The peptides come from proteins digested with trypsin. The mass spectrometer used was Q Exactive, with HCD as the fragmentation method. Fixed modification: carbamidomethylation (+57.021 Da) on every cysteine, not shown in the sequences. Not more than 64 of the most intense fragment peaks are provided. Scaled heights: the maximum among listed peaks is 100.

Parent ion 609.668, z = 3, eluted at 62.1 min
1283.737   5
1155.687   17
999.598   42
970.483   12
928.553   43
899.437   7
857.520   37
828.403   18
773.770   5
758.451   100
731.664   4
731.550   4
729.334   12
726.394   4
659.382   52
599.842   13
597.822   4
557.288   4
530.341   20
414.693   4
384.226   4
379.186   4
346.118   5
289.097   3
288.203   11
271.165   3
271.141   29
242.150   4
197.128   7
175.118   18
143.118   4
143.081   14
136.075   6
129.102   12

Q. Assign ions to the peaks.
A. 175.118 [y1 +R]; 288.203 [y2 +I]; 530.341 [y3 +K(+114.04)]; 659.382 [y4 +E]; 758.451 [y5 +V]; 857.520 [y6 +V]; 928.553 [y7 +A]; 999.598 [y8 +A]; 1155.687 [y10 +GV]; 1283.737 [y12 +GA]; 143.081 [b2 +AA]; 271.141 [b3 +Q]; 384.226 [b4 +L]; 729.334 [b8]; 828.403 [b9 +V]; 899.437 [b10 +A]; 970.483 [b11 +A]; 242.150 [int(QL)]; 289.097 [int(CGA)]; 346.118 [int(CGAG)]

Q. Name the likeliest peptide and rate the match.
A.
1) AAQLCGAGVAAVVEK(+114.04)IR (99%)

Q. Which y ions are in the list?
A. y1, y2, y3, y4, y5, y6, y7, y8, y10 and y12.

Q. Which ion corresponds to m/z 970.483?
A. m/z 970.483 is labelled b11, which refers to the first 11 residues (AAQLCGAGVAA), charge 1+.

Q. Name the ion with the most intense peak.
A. Assignment for m/z 758.451: y5, i.e. the last 5 residues (VEKIR), charge 1+.